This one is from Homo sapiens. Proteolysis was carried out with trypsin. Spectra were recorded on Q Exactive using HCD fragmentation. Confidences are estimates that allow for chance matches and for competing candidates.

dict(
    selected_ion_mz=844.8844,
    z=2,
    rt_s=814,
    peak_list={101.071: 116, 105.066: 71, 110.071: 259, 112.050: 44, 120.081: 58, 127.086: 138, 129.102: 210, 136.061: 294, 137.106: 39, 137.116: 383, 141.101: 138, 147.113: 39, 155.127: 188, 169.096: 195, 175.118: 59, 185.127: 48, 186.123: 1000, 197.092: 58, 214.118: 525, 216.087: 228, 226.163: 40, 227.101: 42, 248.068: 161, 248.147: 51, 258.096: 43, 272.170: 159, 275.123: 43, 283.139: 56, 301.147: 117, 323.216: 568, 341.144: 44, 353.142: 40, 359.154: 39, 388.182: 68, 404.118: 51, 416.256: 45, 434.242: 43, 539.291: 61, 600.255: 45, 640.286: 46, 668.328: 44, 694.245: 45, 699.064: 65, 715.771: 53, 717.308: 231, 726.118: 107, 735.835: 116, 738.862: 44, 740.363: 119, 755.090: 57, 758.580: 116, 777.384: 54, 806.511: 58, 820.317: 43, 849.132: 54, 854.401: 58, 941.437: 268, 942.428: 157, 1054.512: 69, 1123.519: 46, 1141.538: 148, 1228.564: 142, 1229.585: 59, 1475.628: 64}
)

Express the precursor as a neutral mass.
By the relation M = (m/z − 1.00728) × 2, M is 1687.754 Da.

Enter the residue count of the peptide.
Residue count: 16.

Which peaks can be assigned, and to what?
137.116 is y1-H2O | 141.101 is PA-CO internal | 155.127 is y1 | 169.096 is PA internal | 186.123 is a2 | 197.092 is b2-NH3 | 214.118 is b2 | 226.163 is y2 | 227.101 is EP internal | 248.068 is SC(cam) internal | 283.139 is b3-H2O | 301.147 is b3 | 323.216 is y3 | 434.242 is y4-H2O | 539.291 is y5 | 740.363 is y7 | 854.401 is y8 | 941.437 is y9 | 1054.512 is y10 | 1141.538 is y11 | 1228.564 is y12 | 1475.628 is y14

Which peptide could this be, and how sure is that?
NVSC(cam)SSLSNSNSEPAK(+8)
Confidence: almost certain

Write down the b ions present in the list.
b2 and b3.